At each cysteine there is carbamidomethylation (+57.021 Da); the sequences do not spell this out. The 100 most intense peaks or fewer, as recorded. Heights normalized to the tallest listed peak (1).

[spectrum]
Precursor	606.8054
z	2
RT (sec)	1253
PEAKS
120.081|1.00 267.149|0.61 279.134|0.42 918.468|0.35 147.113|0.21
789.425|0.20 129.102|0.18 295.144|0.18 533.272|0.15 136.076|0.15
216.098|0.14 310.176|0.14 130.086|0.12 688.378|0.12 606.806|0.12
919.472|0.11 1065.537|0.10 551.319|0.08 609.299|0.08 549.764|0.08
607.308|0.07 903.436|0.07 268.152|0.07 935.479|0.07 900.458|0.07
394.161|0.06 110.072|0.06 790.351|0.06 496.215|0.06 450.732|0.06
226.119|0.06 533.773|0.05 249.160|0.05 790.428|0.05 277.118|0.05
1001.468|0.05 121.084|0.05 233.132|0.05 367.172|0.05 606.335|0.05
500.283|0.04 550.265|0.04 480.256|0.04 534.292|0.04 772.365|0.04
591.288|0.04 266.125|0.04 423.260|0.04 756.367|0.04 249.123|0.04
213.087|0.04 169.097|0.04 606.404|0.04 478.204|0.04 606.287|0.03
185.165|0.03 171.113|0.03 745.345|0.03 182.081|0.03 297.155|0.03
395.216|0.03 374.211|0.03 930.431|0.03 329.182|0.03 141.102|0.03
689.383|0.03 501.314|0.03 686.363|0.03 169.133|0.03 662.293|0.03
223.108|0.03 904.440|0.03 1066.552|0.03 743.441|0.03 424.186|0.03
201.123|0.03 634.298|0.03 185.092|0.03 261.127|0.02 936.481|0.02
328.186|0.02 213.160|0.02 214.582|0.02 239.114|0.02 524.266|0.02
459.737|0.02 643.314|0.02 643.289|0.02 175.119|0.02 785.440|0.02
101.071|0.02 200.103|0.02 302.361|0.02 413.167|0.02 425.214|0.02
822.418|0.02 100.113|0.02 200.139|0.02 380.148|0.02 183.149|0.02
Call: FFETHQLYK
Probability correct: 99%
Elemental formula: C59H81N13O15
Explained intensity: 68%
Bond coverage: 8 of 8
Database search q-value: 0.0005
Order not shown by the fragments: none
Identified fragments: 147.113 = y1, 310.176 = y2, 423.260 = y3, 551.319 = y4, 688.378 = y5, 789.425 = y6, 395.216 = y6^2+, 918.468 = y7, 459.737 = y7^2+, 1065.537 = y8, 533.272 = y8^2+, 295.144 = b2, 424.186 = b3, 662.293 = b5, 790.351 = b6, 903.436 = b7, 129.102 = y1-H2O, 130.086 = y1-NH3, 534.292 = y4-NH3, 900.458 = y7-H2O, 450.732 = y7-H2O^2+, 524.266 = y8-H2O^2+, 267.149 = a2, 634.298 = a5, 606.806 = precursor^2+, 239.114 = internal TH, 249.123 = internal FE-CO, 266.125 = internal HQ, 277.118 = internal FE, 367.172 = internal THQ, 480.256 = internal THQL, 496.215 = internal ETHQ, 101.071 = imm(Q), 110.072 = imm(H), 120.081 = imm(F), 136.076 = imm(Y), 121.084 = imm(F) 13C, 268.152 = a2 13C, 533.773 = y8^2+ 13C, 607.308 = precursor^2+ 13C, 689.383 = y5 13C, 790.428 = y6 13C, 904.440 = b7 13C, 919.472 = y7 13C

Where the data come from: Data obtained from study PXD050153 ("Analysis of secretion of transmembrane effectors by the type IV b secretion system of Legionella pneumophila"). This one is from Legionella pneumophila. Cleaved with trypsin. Instrument used: Q Exactive. Fragmentation used: HCD.